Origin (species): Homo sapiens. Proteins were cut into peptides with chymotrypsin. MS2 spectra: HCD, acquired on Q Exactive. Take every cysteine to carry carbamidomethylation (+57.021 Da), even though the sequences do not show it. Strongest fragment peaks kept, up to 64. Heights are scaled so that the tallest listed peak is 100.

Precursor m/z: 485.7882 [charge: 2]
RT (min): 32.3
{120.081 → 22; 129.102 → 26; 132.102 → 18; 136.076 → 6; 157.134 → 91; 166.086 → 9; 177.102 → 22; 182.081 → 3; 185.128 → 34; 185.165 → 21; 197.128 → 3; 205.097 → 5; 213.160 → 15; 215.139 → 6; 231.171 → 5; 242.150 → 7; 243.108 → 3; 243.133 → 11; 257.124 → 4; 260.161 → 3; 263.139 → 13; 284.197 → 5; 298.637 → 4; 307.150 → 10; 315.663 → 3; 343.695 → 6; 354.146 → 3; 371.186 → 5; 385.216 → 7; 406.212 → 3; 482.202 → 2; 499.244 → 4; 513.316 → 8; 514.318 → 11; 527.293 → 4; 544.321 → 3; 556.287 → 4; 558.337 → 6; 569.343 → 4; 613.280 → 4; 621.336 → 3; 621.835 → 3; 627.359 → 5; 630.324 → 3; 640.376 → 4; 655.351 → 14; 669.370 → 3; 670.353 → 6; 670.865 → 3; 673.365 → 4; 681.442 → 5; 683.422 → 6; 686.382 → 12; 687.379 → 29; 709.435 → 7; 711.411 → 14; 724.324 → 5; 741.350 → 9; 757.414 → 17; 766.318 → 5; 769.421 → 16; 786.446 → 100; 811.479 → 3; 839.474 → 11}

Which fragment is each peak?
y1+ +L	132.102
y2+ +Q	260.161
y5+ +RAA	558.337
y6+ +E	687.379
y7+ +V	786.446
b2+ +AI	185.128
b3+ +V	284.197
b5+ +ER	569.343
b6+ +A	640.376
b7+ +A	711.411
b8+ +Q	839.474
y2-H2O+	242.150
y2-NH3+	243.133
y6-H2O+	669.370
y6-NH3+	670.353
y7-NH3+	769.421
a2+	157.134
a7+	683.422
a8+	811.479
int(IV-CO)	185.165
int(IV)	213.160

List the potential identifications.
1. AIVERAAQL [confident]

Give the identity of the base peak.
Peak m/z 786.446 -> y7+: the last 7 residues (VERAAQL), charge 1+.

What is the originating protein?
Large ribosomal subunit protein eL32 (RPL32, P62910), residues 110 to 118.

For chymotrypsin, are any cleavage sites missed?
No, none.

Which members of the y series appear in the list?
y1, y2, y5, y6 and y7.